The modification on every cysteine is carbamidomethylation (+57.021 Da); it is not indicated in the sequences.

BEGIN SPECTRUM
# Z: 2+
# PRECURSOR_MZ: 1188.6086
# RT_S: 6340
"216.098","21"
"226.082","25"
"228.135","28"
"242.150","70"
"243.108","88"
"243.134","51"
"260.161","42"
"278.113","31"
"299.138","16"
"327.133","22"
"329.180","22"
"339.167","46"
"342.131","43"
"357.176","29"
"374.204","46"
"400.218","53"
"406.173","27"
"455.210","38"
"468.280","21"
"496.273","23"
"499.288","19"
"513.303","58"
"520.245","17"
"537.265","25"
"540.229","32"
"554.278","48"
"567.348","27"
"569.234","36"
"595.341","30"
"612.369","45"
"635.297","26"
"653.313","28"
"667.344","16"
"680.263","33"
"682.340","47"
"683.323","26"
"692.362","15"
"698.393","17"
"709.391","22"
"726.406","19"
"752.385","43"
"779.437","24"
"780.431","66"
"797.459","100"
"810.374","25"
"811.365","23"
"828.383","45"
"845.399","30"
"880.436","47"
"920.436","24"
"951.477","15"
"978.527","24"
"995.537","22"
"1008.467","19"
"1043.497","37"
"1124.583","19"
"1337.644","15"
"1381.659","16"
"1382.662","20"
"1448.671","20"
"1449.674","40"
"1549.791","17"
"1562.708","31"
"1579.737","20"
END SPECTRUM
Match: LATNLVNAPTPEDLVQYYNQL
Estimated probability: 99%
PTMs: none; Chemical formula: C107H166N26O35; Error: +0.7 ppm; Intensity explained: 70%; Bonds covered: 10 of 20; Order not fixed by the main ion series: L1-N4, P9-T10, P11-V15, Q16-Y17, Q20-L21
Matched peaks: 216.098 [internal TN]; 228.135 [internal NL]; 242.150 [y2-H2O]; 243.108 [internal NQ]; 243.134 [y2-NH3]; 260.161 [y2]; 278.113 [internal YN]; 299.138 [internal YY-CO]; 327.133 [internal YY]; 329.180 [internal TNL]; 342.131 [internal PED]; 357.176 [y3-NH3]; 374.204 [y3]; 400.218 [b4]; 406.173 [internal YNQ]; 455.210 [internal PEDL]; 496.273 [b5-NH3]; 513.303 [b5]; 520.245 [y4-NH3]; 537.265 [y4]; 540.229 [internal PTPED]; 554.278 [internal PEDLV]; 569.234 [internal QYYN]; 595.341 [b6-NH3]; 612.369 [b6]; 653.313 [internal PTPEDL]; 682.340 [internal PEDLVQ]; 709.391 [b7-NH3]; 726.406 [b7]; 779.437 [b8-H2O]; 780.431 [b8-NH3]; 797.459 [b8]; 811.365 [y6-NH3]; 828.383 [y6]; 978.527 [b10-NH3]; 995.537 [b10]; 1381.659 [y11]; 1382.662 [y11 M+1]; 1562.708 [y13-NH3]; 1579.737 [y13]

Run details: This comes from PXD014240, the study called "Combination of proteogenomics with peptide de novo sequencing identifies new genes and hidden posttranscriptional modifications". Organism: Sordaria macrospora. The proteins underwent trypsin digestion.